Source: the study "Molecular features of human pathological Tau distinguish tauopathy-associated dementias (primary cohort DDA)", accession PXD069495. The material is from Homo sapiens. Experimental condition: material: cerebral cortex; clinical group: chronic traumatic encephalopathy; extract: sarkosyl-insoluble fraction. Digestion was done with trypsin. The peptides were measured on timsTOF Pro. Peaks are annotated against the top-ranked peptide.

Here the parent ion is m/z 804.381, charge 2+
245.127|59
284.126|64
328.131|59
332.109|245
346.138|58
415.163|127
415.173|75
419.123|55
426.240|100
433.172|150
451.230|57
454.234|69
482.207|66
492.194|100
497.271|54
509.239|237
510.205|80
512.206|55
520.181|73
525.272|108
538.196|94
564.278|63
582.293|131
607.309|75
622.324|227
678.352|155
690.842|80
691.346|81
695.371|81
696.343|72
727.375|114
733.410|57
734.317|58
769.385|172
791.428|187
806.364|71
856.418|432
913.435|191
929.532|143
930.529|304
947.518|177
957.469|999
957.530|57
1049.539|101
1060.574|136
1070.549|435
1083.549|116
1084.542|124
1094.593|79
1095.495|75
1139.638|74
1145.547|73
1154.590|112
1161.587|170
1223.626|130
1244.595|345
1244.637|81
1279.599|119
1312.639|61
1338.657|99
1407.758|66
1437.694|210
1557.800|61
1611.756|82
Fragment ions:
509.24,y4
622.32,y5
769.39,y6
856.42,y7
957.47,y8
1070.55,y9
1244.60,y10
696.34,y11(2+)
538.20,b4
346.14,b3-H2O
520.18,b4-H2O
734.32,b6-H2O
Hits:
  ESFC(+71.04)ITSFLC(+71.04)STK, probability 0.99
PTMs: propionamide on C4 and propionamide on C10 | Elemental formula: C70H110N16O23S2 | Matched intensity: 37% | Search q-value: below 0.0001 | Protein match: Dedicator of cytokinesis protein 4 (DOCK4, Q8N1I0) | Position in protein: 565-577 | Neutral mass: 1606.747 Da | Order not fixed by the main ion series: E1-S2, C10-K13